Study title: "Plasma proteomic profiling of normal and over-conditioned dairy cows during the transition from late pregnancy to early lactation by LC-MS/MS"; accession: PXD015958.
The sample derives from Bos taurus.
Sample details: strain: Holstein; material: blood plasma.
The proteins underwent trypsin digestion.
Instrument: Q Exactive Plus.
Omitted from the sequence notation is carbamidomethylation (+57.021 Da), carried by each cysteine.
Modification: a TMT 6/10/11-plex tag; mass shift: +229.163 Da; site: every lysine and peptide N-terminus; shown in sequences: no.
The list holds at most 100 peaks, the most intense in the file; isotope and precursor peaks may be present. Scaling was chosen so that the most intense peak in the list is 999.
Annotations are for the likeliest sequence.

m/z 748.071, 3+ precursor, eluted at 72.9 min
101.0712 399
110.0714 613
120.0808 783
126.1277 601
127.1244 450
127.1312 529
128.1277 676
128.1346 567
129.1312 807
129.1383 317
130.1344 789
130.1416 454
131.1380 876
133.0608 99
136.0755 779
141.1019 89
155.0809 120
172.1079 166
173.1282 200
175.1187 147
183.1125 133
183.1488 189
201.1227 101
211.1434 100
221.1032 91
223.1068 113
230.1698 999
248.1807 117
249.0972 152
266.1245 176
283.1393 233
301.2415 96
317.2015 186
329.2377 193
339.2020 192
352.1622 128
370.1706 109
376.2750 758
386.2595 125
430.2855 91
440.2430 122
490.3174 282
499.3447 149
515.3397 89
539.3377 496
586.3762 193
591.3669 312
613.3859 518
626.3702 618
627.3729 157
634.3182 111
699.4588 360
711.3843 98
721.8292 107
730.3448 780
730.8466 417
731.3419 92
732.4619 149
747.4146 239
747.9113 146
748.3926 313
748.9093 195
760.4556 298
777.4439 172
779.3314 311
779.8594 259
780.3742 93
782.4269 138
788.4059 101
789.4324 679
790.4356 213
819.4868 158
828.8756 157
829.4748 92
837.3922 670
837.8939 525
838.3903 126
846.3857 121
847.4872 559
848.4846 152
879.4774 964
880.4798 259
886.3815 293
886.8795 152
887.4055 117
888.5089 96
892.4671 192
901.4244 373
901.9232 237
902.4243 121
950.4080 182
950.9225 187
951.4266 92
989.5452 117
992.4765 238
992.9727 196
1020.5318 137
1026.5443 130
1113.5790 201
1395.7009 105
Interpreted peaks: 175.1187 = y1+, 711.3843 = y6+, 782.4269 = y7+, 879.4774 = y8+, 440.2430 = y8++, 1026.5443 = y9+, 1113.5790 = y10+, 1395.7009 = y13+, 329.2377 = b1+, 386.2595 = b2+, 499.3447 = b3+, 613.3859 = b4+, 760.4556 = b5+, 847.4872 = b6+, 829.4748 = b6-H2O+, 301.2415 = a1+, 732.4619 = a5+, 819.4868 = a6+, 283.1393 = internal PGQ, 370.1706 = internal SPGQ, 101.0712 = Q immonium, 110.0714 = H immonium, 120.0808 = F immonium, 230.1698 = tag ion, 126.1277 = reporter, 127.1244 = reporter, 127.1312 = reporter, 128.1277 = reporter, 128.1346 = reporter, 129.1312 = reporter, 129.1383 = reporter, 130.1344 = reporter, 130.1416 = reporter, 131.1380 = reporter, 848.4846 = b6+ iso1, 880.4798 = y8+ iso1
Putative peptide: VGLNFSPGQSFPASQAHLR
Estimated probability: 0.99
Not ruled out: nothing close
Mods: only the fixed ones
Calculated monoisotopic mass: 2241.1857 Da
Matched intensity: 48%
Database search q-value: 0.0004
Protein: Alpha-2-macroglobulin (A2M, Q7SIH1)
Residues whose order the peaks leave open: P7-Q9, S14-L18